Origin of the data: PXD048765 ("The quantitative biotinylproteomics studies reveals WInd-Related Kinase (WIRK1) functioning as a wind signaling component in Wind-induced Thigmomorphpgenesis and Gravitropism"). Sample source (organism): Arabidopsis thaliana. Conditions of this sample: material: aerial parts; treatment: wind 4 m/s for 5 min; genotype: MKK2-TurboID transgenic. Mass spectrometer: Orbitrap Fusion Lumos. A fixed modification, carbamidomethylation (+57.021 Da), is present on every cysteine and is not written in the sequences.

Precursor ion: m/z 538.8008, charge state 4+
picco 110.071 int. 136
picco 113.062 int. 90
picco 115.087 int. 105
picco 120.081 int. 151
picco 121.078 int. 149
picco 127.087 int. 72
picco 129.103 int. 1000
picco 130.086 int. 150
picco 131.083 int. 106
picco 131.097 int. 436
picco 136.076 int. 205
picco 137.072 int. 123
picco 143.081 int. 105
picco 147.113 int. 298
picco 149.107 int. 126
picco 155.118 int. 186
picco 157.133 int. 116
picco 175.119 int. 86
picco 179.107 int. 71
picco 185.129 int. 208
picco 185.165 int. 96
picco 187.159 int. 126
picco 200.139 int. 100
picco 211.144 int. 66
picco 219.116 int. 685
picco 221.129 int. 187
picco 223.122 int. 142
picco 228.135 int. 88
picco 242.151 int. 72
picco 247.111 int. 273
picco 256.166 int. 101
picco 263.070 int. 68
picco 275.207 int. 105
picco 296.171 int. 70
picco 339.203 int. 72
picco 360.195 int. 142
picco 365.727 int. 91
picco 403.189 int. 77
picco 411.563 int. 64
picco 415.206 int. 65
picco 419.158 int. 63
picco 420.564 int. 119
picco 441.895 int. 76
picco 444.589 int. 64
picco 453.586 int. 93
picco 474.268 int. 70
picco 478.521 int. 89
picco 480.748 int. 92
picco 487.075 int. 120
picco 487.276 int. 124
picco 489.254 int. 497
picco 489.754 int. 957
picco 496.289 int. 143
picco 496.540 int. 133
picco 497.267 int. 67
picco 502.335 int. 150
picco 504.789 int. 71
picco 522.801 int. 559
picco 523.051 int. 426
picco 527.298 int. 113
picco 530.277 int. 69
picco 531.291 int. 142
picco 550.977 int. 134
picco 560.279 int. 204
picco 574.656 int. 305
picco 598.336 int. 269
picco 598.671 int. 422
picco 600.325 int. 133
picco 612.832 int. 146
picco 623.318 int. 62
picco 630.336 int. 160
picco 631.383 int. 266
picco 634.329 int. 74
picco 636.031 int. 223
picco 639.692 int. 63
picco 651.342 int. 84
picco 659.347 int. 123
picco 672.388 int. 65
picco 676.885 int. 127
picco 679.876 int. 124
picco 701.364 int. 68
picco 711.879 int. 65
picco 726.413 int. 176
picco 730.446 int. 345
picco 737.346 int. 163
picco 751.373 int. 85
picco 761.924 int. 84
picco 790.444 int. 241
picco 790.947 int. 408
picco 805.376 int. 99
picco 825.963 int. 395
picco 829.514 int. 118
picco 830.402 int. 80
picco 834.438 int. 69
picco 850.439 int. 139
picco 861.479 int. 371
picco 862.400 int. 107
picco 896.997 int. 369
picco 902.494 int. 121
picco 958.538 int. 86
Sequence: M(ox)VIAAAGAVKHEEVVEQVKK - 99%
Modifications: oxidation on M1; Molecular formula: C94H162N26O29S; Calculated mass: 2151.1722 Da; Mass error: +0.9 ppm; Share of listed intensity explained: 48%; Bond coverage: 14 of 19; Organism: Arabidopsis thaliana; Neutral mass: 2151.174 Da
Assignments: y1 147.113, y2 275.207, y4 502.335, y5 631.383, y6 730.446, y6++ 365.727, y7 829.514, y10++ 612.832, y11++ 676.885, y12++ 726.413, y13++ 761.924, y14++ 790.444, y14+++ 527.298, y16++ 861.479, y16+++ 574.656, y17++ 896.997, y17+++ 598.336, y18+++ 636.031, b2 247.111, b3 360.195, b8 701.364, b13+++ 441.895, b14++ 711.879, y1-H2O 129.103, y1-NH3 130.086, a2 219.116, precursor-CH4SO++++ 522.801, int(GAV) 228.135, int(IAA) 256.166, H immonium 110.071, precursor-CH4SO++++ 13C 523.051, y17+++ 13C 598.671, y14++ 13C 790.947